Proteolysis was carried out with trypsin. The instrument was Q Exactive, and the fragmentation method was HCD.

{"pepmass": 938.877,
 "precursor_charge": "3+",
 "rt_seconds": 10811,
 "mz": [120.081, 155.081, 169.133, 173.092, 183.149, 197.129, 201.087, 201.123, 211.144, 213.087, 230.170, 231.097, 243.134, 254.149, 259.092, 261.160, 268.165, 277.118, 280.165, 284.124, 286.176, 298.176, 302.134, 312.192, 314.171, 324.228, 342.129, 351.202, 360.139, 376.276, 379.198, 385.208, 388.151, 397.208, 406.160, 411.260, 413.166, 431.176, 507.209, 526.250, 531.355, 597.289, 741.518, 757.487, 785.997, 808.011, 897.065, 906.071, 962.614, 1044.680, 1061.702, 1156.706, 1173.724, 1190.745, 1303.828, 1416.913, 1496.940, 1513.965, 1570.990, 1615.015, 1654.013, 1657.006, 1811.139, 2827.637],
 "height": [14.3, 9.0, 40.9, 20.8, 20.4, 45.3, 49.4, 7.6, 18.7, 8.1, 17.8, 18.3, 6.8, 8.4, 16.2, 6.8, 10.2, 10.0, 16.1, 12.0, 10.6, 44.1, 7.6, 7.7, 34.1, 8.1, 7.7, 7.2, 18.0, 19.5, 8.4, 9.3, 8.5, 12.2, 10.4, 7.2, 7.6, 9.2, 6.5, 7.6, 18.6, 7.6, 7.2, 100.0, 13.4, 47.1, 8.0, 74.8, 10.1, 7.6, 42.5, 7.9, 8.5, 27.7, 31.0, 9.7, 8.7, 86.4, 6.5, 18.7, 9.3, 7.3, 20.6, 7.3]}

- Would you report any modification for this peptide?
  Yes, the peptide bears a TMT 6/10/11-plex tag on K23.

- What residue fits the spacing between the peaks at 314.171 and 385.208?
  The gap is 71.037, which matches alanine (A), residue mass 71.037.

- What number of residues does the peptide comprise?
  23 residues.

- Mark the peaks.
  376.276 y1, 1061.702 y7, 531.355 y7(2+), 1190.745 y8, 1303.828 y9, 1416.913 y10, 1513.965 y11, 757.487 y11(2+), 1615.015 y12, 808.011 y12(2+), 1811.139 y14, 906.071 y14(2+), 962.614 y15(2+), 201.087 b2, 314.171 b3, 385.208 b4, 741.518 y4-NH3, 1044.680 y7-NH3, 1173.724 y8-NH3, 1496.940 y11-NH3, 897.065 y14-H2O(2+), 597.289 b6-H2O, 173.092 a2, 286.176 a3, 169.133 int PV-CO, 183.149 int LP-CO, 197.129 int PV, 201.123 int VT, 211.144 int LP, 213.087 int TE-H2O, 231.097 int TE, 243.134 int EL, 259.092 int EE, 261.160 int FL, 277.118 int EF, 280.165 int PVT-H2O, 284.124 int ATE-H2O, 298.176 int PVT, 302.134 int ATE, 312.192 int TPI, 324.228 int PIL, 342.129 int TEE-H2O, 360.139 int TEE, 388.151 int EEF-H2O, 406.160 int EEF, 411.260 int LPVT, 431.176 int ATEE, 507.209 int TEEF, 120.081 immonium F, 230.170 cleaved tag

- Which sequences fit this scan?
  AELATEEFLPVTPILEGFVILRK[TMT6plex] (0.99)

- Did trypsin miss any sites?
  The enzyme failed to cut after R22, giving a count of 1.

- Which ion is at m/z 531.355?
  Ion: y7(2+). m/z: 531.355. Corresponds to the last 7 residues (GFVILRK), charge 2+.